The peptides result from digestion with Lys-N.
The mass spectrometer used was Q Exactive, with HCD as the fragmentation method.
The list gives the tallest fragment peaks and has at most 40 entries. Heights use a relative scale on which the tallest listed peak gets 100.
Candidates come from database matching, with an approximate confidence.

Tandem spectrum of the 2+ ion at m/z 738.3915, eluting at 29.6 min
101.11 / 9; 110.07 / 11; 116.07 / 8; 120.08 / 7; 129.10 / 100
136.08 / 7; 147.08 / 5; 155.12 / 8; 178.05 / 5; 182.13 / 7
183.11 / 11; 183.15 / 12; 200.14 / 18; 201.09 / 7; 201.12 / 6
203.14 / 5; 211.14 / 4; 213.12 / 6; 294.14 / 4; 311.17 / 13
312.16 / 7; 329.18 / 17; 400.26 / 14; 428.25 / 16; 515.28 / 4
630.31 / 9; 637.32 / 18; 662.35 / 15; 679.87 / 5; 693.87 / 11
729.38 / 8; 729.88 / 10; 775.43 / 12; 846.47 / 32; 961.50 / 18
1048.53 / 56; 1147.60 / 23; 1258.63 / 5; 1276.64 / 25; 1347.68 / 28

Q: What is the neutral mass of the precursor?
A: 1474.768 Da. Working: subtract the proton mass 1.00728 from the m/z, then multiply by 2.

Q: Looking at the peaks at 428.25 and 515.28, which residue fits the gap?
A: Gap of 87.03 observed, consistent with residue mass 87.03 for serine (S).

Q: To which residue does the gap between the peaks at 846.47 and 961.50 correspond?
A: Between the peaks lies a gap of 115.03, matching aspartate (D), for which the residue mass is 115.03.

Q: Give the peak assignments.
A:
ion	m/z
y2	203.14
y6	662.35
y7	775.43
y8	846.47
y9	961.50
y10	1048.53
y11	1147.60
y12	1276.64
y13	1347.68
b2	200.14
b3	329.18
b4	428.25
b5	515.28
b6	630.31
b12^2+	637.32
b13^2+	693.87
y12-H2O	1258.63
b2-H2O	182.13
b2-NH3	183.11
b3-H2O	311.17
b3-NH3	312.16
a1	101.11
a4	400.26
prec-H2O^2+	729.38
prec-NH3^2+	729.88
int. AE	201.09
int. LS	201.12

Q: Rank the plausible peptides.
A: KAEVSDALSRSELA
Match confidence: confident

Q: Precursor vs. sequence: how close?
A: m/z calculated: 738.3886. Resulting error: +3.9 ppm.

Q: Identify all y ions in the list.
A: y2, y6, y7, y8, y9, y10, y11, y12 and y13.

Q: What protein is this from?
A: Rootletin (A0A1I8IN59), residues 818 to 831; the same sequence is also encoded elsewhere (other genes: 4).

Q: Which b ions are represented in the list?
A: b2, b3, b4, b5, b6, b12 and b13.